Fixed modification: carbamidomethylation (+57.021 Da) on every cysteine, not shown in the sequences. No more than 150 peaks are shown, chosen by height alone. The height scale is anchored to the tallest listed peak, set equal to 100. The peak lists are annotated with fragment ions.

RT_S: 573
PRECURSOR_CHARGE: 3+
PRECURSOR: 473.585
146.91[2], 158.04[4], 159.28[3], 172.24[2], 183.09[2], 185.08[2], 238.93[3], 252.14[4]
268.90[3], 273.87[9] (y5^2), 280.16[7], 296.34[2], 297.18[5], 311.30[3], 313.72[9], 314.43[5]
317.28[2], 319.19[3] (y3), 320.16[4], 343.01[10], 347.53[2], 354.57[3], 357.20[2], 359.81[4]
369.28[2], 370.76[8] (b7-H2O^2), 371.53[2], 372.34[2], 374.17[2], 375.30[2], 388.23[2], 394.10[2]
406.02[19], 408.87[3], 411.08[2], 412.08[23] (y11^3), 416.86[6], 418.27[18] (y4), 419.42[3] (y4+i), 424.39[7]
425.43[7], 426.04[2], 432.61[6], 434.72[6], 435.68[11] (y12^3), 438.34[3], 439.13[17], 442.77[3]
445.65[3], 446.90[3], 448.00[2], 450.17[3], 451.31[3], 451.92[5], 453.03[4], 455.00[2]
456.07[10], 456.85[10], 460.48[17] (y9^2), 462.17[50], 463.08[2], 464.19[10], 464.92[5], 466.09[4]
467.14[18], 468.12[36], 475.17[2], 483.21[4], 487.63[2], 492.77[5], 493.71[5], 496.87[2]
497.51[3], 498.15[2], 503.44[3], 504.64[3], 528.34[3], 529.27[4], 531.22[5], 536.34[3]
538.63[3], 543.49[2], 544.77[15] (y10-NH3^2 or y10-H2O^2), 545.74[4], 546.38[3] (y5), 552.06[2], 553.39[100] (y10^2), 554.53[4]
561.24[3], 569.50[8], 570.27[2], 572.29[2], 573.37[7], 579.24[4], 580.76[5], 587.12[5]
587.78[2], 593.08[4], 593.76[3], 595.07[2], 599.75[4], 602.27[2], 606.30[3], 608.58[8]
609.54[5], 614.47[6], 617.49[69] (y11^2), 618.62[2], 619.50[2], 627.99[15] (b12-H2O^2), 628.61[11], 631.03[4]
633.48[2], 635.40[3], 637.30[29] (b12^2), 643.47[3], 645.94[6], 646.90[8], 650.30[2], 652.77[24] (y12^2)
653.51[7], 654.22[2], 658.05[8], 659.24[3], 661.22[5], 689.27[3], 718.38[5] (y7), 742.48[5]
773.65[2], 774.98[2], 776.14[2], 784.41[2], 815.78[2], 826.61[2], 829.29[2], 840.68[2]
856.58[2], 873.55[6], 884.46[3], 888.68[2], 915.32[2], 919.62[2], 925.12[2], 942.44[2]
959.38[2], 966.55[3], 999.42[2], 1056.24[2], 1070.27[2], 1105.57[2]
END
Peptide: NAKWSNGDKVTAK, confident
Calculated mass: 1417.7314 Da
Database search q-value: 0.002
From protein: Oligopeptide ABC transporter, substrate binding protein (oppA, F9UN51)
Position in protein: 101-113
Taxon: Lactiplantibacillus plantarum
Measured neutral mass: 1417.733 Da
Stretches of unproven order: S5-N6, G7-D8, T11-A12

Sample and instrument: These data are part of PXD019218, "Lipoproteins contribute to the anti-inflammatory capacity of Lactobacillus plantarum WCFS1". Sample from Lactiplantibacillus plantarum WCFS1. Sample conditions: strain: WCFS1; material: culture supernatant proteins; medium: chemically defined medium; extract: TCA precipitation, SDS-PAGE gel slices; genotype: lgt deletion mutant; fraction: gel slice 2. Protein digestion was performed with trypsin. Measured on LTQ Orbitrap (CID). Low-resolution MS/MS; allow 0.5 m/z on fragment masses.